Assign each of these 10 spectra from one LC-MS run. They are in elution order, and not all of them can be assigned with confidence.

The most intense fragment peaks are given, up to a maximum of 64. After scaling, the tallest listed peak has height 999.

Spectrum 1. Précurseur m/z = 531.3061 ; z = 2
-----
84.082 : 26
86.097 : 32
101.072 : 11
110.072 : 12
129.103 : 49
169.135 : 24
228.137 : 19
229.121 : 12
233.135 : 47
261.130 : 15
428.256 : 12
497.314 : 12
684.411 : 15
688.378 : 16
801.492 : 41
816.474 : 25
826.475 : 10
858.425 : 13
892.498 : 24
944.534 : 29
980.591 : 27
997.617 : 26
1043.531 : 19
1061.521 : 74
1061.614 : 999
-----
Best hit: M[Oxidation]LGEKLKQV
Confidence in the match: 0.85
Modified residues: oxidation on M1
Ion assignments: y(7) (801.492); b(2) (261.130); b(6) (688.378); b(7) (816.474); b(8) (944.534); y(2)-H2O (228.137); y(2)-NH3 (229.121); a(2) (233.135); parent (1061.614); K-NH3 immonium (84.082); L/I immonium (86.097); Q immonium (101.072)

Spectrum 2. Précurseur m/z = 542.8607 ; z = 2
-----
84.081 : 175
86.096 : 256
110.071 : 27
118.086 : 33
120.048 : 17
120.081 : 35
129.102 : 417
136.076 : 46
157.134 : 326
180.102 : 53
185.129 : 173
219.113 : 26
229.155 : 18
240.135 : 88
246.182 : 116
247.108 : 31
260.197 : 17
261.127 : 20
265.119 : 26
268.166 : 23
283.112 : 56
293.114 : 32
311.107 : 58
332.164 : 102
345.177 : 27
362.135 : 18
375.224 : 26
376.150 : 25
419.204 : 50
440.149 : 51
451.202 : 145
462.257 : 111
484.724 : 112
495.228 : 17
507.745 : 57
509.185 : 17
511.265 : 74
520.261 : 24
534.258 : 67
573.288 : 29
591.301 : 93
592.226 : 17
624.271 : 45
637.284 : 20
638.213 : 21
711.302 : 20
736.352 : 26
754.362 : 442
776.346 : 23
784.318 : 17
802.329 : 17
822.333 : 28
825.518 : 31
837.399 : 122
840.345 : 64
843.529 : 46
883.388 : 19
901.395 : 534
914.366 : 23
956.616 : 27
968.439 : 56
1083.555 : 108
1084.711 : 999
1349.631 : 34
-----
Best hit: KILKDNIKL
Confidence in the match: 0.30
Close rivals: KLIDVQKKL (confidence 0.30)
The fragments do not clearly separate these candidates.
Ion assignments, taking the likeliest candidate: y(2) (260.197); y(7) (843.529); y(8) (956.616); b(7) (825.518); parent (1084.711); K-NH3 immonium (84.081); L/I immonium (86.096)
Probable second peptide in the scan: ALM[Oxidation]YESEKV, 2+, precursor 543.26. Ions: y(1) (118.086); b(2) (185.129); y(2) (246.182); b(3) (332.164); y(3) (375.224); y(4) (462.257); b(4) (495.228); y(5) (591.301); b(5) (624.271); b(6) (711.302); y(6) (754.362); b(7) (840.345); y(7) (901.395); b(8) (968.439)

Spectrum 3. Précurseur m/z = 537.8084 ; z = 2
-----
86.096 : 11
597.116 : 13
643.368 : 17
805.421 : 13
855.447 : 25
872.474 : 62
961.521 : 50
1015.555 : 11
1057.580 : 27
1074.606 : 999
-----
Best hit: RLYARPDAI
Confidence in the match: 0.90
Modified residues: none
Ion assignments: y(7) (805.421); b(7) (872.474); b(5)-NH3 (643.368); b(7)-NH3 (855.447); parent (1074.606); L/I immonium (86.096)

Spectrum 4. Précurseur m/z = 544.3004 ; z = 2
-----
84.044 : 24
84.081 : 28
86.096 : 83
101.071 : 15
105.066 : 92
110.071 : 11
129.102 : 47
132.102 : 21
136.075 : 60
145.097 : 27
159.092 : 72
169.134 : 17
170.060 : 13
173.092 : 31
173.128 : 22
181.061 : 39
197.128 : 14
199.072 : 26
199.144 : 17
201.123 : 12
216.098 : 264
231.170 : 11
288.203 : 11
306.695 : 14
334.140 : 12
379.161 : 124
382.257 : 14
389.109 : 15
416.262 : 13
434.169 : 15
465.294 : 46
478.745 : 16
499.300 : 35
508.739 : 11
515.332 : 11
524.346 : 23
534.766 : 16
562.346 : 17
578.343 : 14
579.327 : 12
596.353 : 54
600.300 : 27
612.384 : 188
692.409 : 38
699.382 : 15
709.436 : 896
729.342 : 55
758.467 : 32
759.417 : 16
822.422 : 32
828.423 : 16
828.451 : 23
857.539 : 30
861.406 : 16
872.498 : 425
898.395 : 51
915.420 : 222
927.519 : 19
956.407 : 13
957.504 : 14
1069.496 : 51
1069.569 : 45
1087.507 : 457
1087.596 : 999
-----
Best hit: SQYPPVQRL
Confidence in the match: 0.99
Modified residues: none
Ion assignments: y(1) (132.102); y(2) (288.203); y(3) (416.262); y(4) (515.332); y(5) (612.384); y(5)^2+ (306.695); y(6) (709.436); y(7) (872.498); b(2) (216.098); b(3) (379.161); y(6)-NH3 (692.409); b(2)-NH3 (199.072); parent (1087.596); int. PV-CO (169.134); int. PV (197.128); int. PPVQR (578.343); Q-NH3 immonium (84.044); L/I immonium (86.096); Q immonium (101.071); Y immonium (136.075)

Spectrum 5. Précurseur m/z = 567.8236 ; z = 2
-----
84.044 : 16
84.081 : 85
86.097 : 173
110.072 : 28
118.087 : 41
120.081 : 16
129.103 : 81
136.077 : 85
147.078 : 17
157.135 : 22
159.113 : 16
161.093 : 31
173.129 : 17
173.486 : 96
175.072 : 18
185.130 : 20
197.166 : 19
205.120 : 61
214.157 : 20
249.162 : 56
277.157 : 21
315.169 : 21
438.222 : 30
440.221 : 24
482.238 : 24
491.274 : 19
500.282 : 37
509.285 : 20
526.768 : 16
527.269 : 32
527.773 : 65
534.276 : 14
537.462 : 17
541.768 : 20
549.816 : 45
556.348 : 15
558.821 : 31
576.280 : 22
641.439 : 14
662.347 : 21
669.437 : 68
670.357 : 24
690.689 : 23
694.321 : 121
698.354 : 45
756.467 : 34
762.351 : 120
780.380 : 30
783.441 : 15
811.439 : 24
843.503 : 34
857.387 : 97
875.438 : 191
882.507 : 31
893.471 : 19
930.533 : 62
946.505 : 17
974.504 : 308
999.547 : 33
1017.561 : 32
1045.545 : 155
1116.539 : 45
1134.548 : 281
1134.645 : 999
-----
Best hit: KILGSGISSSSV
Confidence in the match: 0.99
Modified residues: none
Ion assignments: y(1) (118.087); y(2) (205.120); y(9) (780.380); y(10) (893.471); b(6) (556.348); b(7) (669.437); b(8) (756.467); b(9) (843.503); b(10) (930.533); b(11) (1017.561); b(11)^2+ (509.285); b(11)-H2O (999.547); b(11)-H2O^2+ (500.282); a(7) (641.439); parent-H2O^2+ (558.821); parent (1134.645); int. LGSG (315.169); K-NH3 immonium (84.081); L/I immonium (86.097)
Probable second peptide in the scan: RM[Oxidation]ISEELVAA, 2+, precursor 567.80. Ions: y(2) (161.093); b(6) (762.351); b(7) (875.438); b(8) (974.504); b(9) (1045.545)

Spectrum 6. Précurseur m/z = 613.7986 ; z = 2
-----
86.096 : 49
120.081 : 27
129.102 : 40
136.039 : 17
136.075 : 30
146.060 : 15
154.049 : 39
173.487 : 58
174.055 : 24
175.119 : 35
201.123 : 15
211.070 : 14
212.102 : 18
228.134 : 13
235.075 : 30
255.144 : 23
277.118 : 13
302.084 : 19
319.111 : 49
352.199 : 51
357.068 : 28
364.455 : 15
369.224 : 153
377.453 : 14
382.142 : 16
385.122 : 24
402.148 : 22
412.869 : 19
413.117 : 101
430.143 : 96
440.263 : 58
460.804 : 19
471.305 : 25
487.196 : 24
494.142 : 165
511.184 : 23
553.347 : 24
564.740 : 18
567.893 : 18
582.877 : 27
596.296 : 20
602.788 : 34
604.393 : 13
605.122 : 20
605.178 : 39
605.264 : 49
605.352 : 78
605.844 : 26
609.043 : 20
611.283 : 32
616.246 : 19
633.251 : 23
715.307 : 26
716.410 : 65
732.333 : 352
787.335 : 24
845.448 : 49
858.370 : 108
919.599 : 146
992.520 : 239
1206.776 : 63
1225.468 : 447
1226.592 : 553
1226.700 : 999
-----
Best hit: SM[Oxidation]FEYLAPPR
Confidence in the match: 0.99
Modified residues: oxidation on M2
Ion assignments: y(1) (175.119); y(3) (369.224); y(4) (440.263); y(5) (553.347); y(6) (716.410); y(7) (845.448); y(8) (992.520); b(2) (235.075); b(3) (382.142); b(4) (511.184); b(6) (787.335); b(7) (858.370); y(2)-NH3 (255.144); y(3)-NH3 (352.199); parent (1226.592); L/I immonium (86.096); F immonium (120.081); Y immonium (136.075)

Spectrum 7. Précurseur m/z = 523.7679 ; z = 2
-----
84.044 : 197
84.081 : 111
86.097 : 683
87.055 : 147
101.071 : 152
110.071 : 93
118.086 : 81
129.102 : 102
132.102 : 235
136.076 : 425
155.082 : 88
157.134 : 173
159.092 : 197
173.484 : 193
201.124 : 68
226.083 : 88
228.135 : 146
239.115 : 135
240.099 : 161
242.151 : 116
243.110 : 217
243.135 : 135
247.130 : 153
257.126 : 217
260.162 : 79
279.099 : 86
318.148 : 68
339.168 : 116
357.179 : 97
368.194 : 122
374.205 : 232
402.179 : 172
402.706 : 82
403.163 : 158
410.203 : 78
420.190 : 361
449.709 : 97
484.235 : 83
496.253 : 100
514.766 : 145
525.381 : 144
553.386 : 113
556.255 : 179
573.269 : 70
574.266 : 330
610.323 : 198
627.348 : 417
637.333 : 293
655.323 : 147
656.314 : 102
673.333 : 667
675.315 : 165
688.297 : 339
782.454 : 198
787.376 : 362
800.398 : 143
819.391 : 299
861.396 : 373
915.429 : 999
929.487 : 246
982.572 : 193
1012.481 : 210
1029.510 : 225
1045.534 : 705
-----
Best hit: QQYPGVNQL
Confidence in the match: 0.99
Modified residues: none
Ion assignments: y(1) (132.102); y(2) (260.162); y(3) (374.205); y(6) (627.348); b(2) (257.126); b(3) (420.190); b(5) (574.266); b(6) (673.333); b(7) (787.376); b(8) (915.429); y(2)-H2O (242.151); y(2)-NH3 (243.135); y(3)-NH3 (357.179); y(6)-NH3 (610.323); b(2)-H2O (239.115); b(2)-NH3 (240.099); b(3)-H2O (402.179); b(3)-NH3 (403.163); b(5)-H2O (556.255); b(6)-H2O (655.323); a(1) (101.071); parent-H2O^2+ (514.766); int. PG (155.082); int. NQ (243.110); int. YPG (318.148); int. PGVN (368.194); int. PGVNQ (496.253); Q-NH3 immonium (84.044); L/I immonium (86.097); N immonium (87.055); Y immonium (136.076)

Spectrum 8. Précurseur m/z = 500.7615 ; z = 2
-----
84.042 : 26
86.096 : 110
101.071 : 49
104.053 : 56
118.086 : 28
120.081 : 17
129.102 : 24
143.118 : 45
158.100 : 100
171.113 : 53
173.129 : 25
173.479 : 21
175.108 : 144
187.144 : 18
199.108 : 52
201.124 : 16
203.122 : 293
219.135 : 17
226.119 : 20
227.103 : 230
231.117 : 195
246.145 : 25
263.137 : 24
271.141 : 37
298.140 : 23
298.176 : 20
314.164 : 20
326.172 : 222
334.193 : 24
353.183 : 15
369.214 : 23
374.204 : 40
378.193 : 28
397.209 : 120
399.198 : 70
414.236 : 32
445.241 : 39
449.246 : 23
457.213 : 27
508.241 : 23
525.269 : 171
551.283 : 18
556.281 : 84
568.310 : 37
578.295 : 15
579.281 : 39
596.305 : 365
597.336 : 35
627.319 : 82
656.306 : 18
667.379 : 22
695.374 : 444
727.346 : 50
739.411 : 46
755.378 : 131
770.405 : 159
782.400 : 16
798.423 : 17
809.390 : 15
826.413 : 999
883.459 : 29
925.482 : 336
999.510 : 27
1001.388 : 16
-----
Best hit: MVPEVAQAVG
Confidence in the match: 0.99
Modified residues: none
Ion assignments: y(2) (175.108); y(3) (246.145); y(4) (374.204); y(5) (445.241); y(8) (770.405); b(2) (231.117); b(4) (457.213); b(5) (556.281); b(6) (627.319); b(7) (755.378); b(8) (826.413); b(9) (925.482); b(8)-NH3 (809.390); a(2) (203.122); a(8) (798.423); int. VA-CO (143.118); int. VA (171.113); int. PE-CO (199.108); int. PE (227.103); int. AQA (271.141); int. VPE (326.172); int. PEVA (397.209); int. PEVAQ (525.269); int. PEVAQA (596.305); Q immonium (101.071); M immonium (104.053)

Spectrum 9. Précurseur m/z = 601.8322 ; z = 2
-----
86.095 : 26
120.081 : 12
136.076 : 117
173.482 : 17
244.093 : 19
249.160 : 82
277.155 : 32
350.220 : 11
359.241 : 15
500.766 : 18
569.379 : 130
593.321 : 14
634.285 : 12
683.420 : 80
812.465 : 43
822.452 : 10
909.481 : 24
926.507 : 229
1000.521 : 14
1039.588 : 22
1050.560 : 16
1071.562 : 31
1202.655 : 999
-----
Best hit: YLNENPLRAL
Confidence in the match: 0.99
Modified residues: none
Ion assignments: y(3) (359.241); y(5) (569.379); y(6) (683.420); y(7) (812.465); y(8) (926.507); y(9) (1039.588); b(2) (277.155); b(5) (634.285); b(8) (1000.521); b(8)^2+ (500.766); b(9) (1071.562); y(8)-NH3 (909.481); a(2) (249.160); parent-NH3^2+ (593.321); parent (1202.655); int. NE (244.093); L/I immonium (86.095); Y immonium (136.076)

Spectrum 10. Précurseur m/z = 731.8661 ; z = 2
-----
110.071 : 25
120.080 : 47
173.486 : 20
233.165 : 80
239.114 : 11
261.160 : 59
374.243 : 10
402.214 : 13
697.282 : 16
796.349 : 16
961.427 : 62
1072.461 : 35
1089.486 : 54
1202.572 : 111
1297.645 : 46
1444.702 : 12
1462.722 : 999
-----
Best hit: FIIQDIDDTHVF
Confidence in the match: 0.90
Modified residues: none
Ion assignments: y(3) (402.214); y(8) (961.427); y(9) (1089.486); y(10) (1202.572); b(2) (261.160); b(3) (374.243); b(11) (1297.645); y(9)-NH3 (1072.461); a(2) (233.165); parent (1462.722); H immonium (110.071); F immonium (120.080)

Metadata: The sample was taken from Homo sapiens. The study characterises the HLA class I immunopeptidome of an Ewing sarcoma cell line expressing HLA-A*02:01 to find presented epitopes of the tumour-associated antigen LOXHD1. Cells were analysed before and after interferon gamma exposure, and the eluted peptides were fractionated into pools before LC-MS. Sample conditions: run type: fraction series; strain: SK-N-MC expressing HLA-A*02:01; material: cells; health: Ewing sarcoma; treatment: untreated; extract: HLA class I peptides (bb7.2 immunoprecipitation); fraction: 6. Note that the peptides were measured with no protease digestion. The spectra were recorded on Orbitrap Fusion.